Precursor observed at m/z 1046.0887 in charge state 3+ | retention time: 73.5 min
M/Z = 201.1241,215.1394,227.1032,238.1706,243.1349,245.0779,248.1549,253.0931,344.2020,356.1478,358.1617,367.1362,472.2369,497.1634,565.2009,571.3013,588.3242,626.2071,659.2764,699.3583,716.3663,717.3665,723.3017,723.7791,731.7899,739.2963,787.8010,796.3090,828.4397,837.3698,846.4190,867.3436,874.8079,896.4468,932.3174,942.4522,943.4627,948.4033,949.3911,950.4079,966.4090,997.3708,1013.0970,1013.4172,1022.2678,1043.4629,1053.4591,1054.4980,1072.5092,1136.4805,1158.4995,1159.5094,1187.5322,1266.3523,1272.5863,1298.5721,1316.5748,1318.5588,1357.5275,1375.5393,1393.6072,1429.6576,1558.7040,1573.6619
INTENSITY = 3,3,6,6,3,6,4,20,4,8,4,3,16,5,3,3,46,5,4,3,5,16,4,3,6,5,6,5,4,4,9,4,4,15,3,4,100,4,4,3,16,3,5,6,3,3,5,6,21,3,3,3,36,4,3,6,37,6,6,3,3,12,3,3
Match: VTDK[+4.0251]DC[+57.0215]NEST[+79.9663]DNDELEDEPEEPFYR[+6.0201], 65% or VTDK[+4.0251]DC[+57.0215]NES[+79.9663]TDNDELEDEPEEPFYR[+6.0201], 35%
Taxon: Homo sapiens
Measured neutral mass: 3135.244 Da
Interpreted peaks (top candidate): 201.1241 = b2, 215.1394 = internal EL-CO, 227.1032 = internal EP, 243.1349 = internal EL, 245.0779 = internal DE, 248.1549 = internal DK[+4.0251], 344.2020 = y2, 356.1478 = internal EPE, 358.1617 = internal DEL, 472.2369 = y7++, 571.3013 = y4-NH3, 588.3242 = y4, 699.3583 = y5-H2O, 717.3665 = y5, 837.3698 = b7, 846.4190 = y6, 943.4627 = y7, 948.4033 = b8-H2O, 949.3911 = b8-NH3, 966.4090 = b8, 1013.4172 = precursor-H3PO4+++, 1053.4591 = b9, 1054.4980 = y8-H2O, 1072.5092 = y8, 1136.4805 = b10-H3PO4, 1187.5322 = y9, 1298.5721 = y10-H2O, 1316.5748 = y10, 1429.6576 = y11, 1558.7040 = y12

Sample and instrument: Organism of origin: Homo sapiens. The study asks why CD22BBz CAR T-cells respond poorly to antigen-low leukemia, using SILAC phosphoproteomics. CD22BBz CAR Jurkat cells were co-incubated for 15 minutes with NALM6 cells expressing wild-type or low CD22. Heavy and light CAR-Jurkat cells were mixed per replicate, with label-flip in two of four replicates. Recorded for this sample: strain: Jurkat (CD22BBz CAR clone) co-incubated with NALM6; material: cells; time: 15 min co-incubation; extract: phosphopeptides (TiO2 and Fe-NTA enrichment); fraction: high pH fraction 5. Peptides were produced with trypsin as the protease. Which instrument and fragmentation? Q Exactive HF-X and HCD.